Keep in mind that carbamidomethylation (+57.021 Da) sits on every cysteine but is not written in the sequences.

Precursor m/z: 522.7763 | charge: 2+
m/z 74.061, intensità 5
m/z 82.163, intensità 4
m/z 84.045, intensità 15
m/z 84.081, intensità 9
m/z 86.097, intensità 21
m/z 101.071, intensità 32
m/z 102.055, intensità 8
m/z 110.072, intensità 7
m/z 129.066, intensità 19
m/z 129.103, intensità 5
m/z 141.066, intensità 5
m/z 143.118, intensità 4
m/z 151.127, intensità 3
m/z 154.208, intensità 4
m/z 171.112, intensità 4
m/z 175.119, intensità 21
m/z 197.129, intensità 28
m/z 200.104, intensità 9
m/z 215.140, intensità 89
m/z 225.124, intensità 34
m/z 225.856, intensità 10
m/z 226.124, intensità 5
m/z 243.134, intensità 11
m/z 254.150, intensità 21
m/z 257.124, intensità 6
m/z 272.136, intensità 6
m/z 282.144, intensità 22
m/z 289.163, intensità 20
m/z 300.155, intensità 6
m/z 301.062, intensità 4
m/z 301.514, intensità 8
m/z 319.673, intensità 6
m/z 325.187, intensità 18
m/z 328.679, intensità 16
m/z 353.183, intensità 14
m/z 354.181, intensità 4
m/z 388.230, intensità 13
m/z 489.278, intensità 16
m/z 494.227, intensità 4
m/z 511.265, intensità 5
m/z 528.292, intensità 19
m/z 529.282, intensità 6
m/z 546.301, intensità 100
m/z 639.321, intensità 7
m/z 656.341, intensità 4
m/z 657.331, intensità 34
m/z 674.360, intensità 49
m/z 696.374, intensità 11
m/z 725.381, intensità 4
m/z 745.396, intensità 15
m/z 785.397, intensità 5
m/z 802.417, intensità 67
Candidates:
* ELGAQGTVNR (0.99)
Modified residues: none
Elemental formula: C42H73N15O16
Monoisotopic mass: 1043.5360 Da
Error: +2.0 ppm
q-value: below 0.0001
Observed mass: 1043.538 Da
Order not fixed by the main ion series: E1-L2
Interpreted peaks: 175.119 is y_1, 289.163 is y_2, 388.230 is y_3, 489.278 is y_4, 546.301 is y_5, 674.360 is y_6, 745.396 is y_7, 802.417 is y_8, 243.134 is b_2, 300.155 is b_3, 272.136 is y_2-NH3, 528.292 is y_5-H2O, 328.679 is y_6-H2O++, 785.397 is y_8-NH3, 225.124 is b_2-H2O, 282.144 is b_3-H2O, 353.183 is b_4-H2O, 102.055 is a_1, 215.140 is a_2, 129.066 is internal GA, 143.118 is internal LG-CO, 171.112 is internal LG, 200.104 is internal AQ, 257.124 is internal GAQ, 74.061 is imm T, 84.045 is imm E-H2O, 86.097 is imm L/I, 101.071 is imm Q

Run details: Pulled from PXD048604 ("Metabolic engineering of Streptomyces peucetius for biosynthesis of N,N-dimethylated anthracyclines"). Sampled organism(s): Streptomyces peucetius subsp. caesius. The proteins underwent trypsin digestion. Acquired on Q Exactive HF with HCD.